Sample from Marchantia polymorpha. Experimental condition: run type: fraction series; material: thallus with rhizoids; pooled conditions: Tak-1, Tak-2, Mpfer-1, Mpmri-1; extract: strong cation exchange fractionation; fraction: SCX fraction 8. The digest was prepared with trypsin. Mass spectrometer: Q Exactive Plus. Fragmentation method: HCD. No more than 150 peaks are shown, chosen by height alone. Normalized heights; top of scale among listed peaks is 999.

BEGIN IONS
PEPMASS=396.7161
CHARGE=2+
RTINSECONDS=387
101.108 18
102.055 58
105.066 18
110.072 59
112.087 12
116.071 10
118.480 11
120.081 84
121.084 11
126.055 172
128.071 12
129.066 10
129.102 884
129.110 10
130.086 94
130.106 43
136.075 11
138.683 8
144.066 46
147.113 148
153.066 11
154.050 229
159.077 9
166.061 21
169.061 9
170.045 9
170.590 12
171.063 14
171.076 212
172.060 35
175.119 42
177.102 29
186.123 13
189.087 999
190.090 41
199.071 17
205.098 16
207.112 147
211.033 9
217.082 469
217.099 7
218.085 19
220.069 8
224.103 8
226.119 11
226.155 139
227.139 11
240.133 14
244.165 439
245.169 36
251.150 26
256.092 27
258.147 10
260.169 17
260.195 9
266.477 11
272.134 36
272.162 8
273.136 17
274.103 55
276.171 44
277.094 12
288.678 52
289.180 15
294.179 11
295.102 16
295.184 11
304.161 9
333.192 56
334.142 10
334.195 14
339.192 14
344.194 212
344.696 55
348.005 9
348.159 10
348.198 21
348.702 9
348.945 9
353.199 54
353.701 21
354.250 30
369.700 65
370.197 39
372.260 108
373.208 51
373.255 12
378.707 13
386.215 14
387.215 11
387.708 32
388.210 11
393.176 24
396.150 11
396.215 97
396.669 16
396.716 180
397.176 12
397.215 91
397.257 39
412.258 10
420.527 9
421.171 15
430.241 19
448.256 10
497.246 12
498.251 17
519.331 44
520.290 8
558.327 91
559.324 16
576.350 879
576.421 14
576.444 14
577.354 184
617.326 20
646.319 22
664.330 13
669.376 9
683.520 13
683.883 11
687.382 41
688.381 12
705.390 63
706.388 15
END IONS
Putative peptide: SEGFKPK - 99%
PTMs: none
Molecular formula: C36H57N9O11
Monoisotopic mass: 791.4178 Da
Precursor mass error: -0.1 ppm
Backbone bonds with an ion: 6 of 6
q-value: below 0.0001
Neutral mass: 791.418 Da
Fragment annotation: y1+ at 147.11; y2+ at 244.17; y3+ at 372.26; y4+ at 519.33; y4++ at 260.17; y5+ at 576.35; y5++ at 288.68; y6+ at 705.39; y6++ at 353.20; b2+ at 217.08; b3+ at 274.10; b4+ at 421.17; b6+ at 646.32; y1-H2O+ at 129.10; y1-NH3+ at 130.09; y2-H2O+ at 226.16; y2-NH3+ at 227.14; y3-H2O+ at 354.25; y6-H2O+ at 687.38; y6-H2O++ at 344.19; b2-H2O+ at 199.07; b3-H2O+ at 256.09; a2+ at 189.09; a4+ at 393.18; prec-H2O++ at 387.71; prec++ at 396.72; internal GF-CO at 177.10; internal GF at 205.10; internal FK at 276.17; internal GFK at 333.19; internal EGF at 334.14; internal GFKP at 430.24; immonium K at 101.11; immonium E at 102.06; immonium F at 120.08; immonium F M+1 at 121.08; y1-H2O+ M+1 at 130.11; a2+ M+1 at 190.09; b2+ M+1 at 218.09; y2+ M+1 at 245.17; y5++ M+1 at 289.18; internal GFK M+1 at 334.20; y6-H2O++ M+1 at 344.70; y6++ M+1 at 353.70; prec-H2O++ M+1 at 388.21; prec++ M+1 at 397.22; y5+ M+1 at 577.35; y6-H2O+ M+1 at 688.38; y6+ M+1 at 706.39